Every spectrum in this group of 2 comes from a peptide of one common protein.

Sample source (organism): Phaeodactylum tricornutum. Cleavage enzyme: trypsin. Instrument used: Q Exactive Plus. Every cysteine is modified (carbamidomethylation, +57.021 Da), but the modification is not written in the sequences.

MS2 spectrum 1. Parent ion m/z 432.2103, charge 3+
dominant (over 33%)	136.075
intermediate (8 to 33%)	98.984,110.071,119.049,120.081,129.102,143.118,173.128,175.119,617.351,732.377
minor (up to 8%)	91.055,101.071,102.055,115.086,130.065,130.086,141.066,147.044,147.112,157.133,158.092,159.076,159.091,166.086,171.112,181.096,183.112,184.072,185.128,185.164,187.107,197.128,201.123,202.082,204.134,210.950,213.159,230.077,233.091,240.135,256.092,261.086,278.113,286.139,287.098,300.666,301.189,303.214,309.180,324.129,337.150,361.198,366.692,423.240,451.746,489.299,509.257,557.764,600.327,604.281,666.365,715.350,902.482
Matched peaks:
- 101.071: imm. Q
- 129.102: y1-H2O
- 130.086: y1-NH3
- 136.075: imm. Y
- 143.118: GL-CO internal
- 147.112: y1
- 159.091: imm. W
- 171.112: GL internal
- 202.082: ND-CO internal
- 230.077: ND internal
- 261.086: b2-NH3
- 278.113: b2
- 286.139: DGL internal
- 287.098: NDG internal
- 300.666: y4-NH3(2+)
- 303.214: y2
- 309.180: y4(2+)
- 366.692: y5(2+)
- 451.746: y7(2+)
- 509.257: y8(2+)
- 557.764: y9-NH3(2+)
- 600.327: y4-NH3
- 617.351: y4
- 715.350: y5-NH3
- 732.377: y5
- 902.482: y7
First choice: YNDGLDQWRK (0.99)

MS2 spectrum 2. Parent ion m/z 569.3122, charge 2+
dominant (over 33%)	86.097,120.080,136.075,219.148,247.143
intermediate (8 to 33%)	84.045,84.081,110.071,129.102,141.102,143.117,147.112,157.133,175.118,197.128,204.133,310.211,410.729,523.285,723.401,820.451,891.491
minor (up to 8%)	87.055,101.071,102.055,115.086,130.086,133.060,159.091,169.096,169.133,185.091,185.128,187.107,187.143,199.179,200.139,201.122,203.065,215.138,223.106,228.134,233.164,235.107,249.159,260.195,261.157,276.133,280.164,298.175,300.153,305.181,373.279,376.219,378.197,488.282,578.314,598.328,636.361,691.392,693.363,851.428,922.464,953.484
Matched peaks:
- 84.081: imm. K-NH3
- 86.097: imm. L/I
- 120.080: imm. F
- 129.102: y1-H2O
- 130.086: y1-NH3
- 147.112: y1
- 157.133: a2
- 185.128: b2
- 300.153: b3
- 378.197: y4
- 410.729: y8-H2O(2+)
- 578.314: y6
- 691.392: y7
- 820.451: y8-H2O
- 953.484: y9
First choice: LADFISISGSK (0.99)

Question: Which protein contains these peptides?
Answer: Uncharacterized protein (PHATRDRAFT_19901, B7FXQ3).

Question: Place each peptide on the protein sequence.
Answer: YNDGLDQWRK (374-383), LADFISISGSK (575-585).

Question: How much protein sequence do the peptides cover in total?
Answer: The peptides cover 21 of the 900 residues, i.e. 2%.